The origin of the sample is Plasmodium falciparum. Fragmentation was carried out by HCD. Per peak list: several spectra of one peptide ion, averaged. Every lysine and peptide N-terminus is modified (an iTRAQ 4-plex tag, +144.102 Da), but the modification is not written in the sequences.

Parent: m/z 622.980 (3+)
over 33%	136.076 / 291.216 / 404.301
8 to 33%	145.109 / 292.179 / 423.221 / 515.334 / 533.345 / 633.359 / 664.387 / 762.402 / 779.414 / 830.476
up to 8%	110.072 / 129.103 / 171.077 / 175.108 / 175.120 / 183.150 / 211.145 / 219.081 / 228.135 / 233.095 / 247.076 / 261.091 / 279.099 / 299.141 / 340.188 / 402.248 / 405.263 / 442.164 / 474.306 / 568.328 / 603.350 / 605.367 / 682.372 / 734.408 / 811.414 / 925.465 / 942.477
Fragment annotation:
y1 +K 291.216
y2 +I 404.301
y3 +E 533.345
y4 +M 664.387
y5 +D 779.414
y6 +Y 942.477
b1 +F 292.179
b2 +M 423.221
b4 +PL 633.359
b5 +E 762.402
b6 +Y 925.465
y3-H2O 515.334
a4 605.367
a5 734.408
int(PL-CO) 183.150
int(PL) 211.145
int(DM-CO) 219.081
int(ME-CO) 233.095
int(DM) 247.076
int(ME) 261.091
int(YD) 279.099
int(PLE) 340.188
int(YYD) 442.164
Y immonium 136.076
intact tag 145.109
Interpretation: FMPLEYYDMEIK - very strong, 99%
Modifications: only the fixed ones
Monoisotopic mass: 1865.9187 Da
Cleavages seen: 10 of 11